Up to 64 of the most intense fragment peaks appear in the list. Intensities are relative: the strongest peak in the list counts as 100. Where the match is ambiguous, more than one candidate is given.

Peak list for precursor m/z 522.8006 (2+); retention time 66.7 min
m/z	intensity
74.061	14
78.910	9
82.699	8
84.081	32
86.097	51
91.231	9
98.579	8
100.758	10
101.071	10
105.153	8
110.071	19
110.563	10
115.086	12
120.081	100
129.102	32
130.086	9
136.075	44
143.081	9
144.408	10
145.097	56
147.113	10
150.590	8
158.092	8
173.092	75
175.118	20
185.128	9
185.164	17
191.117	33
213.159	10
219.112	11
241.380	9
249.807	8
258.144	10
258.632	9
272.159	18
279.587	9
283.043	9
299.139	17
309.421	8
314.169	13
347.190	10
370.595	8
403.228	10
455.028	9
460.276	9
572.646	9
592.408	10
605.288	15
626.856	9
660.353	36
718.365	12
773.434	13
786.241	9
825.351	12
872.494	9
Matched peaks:
| m/z | ion |
|---|---|
| 147.113 | y1 |
| 347.190 | y3 |
| 460.276 | y4 |
| 660.353 | y6 |
| 773.434 | y7 |
| 872.494 | y8 |
| 173.092 | b2 |
| 272.159 | b3 |
| 129.102 | y1-H2O |
| 130.086 | y1-NH3 |
| 258.144 | y2-H2O |
| 74.061 | a1 |
| 145.097 | a2 |
| 314.169 | int LAE |
| 84.081 | immonium K-NH3 |
| 86.097 | immonium L/I |
Match: TAVLAELAEK
P(correct): 0.99
Mods: none
Chemical formula: C46H81N11O16
Precursor mass error: +0.4 ppm
Intensity explained: 42%
Bond coverage: 6 of 9
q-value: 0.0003
Neutral mass: 1043.587 Da

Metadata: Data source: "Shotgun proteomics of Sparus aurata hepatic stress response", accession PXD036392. Species: Sparus aurata. Label-free shotgun proteomics of gilthead seabream liver to characterise the hepatic stress response. Three separate trials (overcrowding, repeated net handling with air exposure, and hypoxia) each compared a control group with a challenged group in triplicate tanks, with two fish sampled per tank. Experimental condition: material: liver; trial: overcrowding; time: 54 days. Enzymatic digestion was performed using trypsin. Note that the instrument was Q Exactive.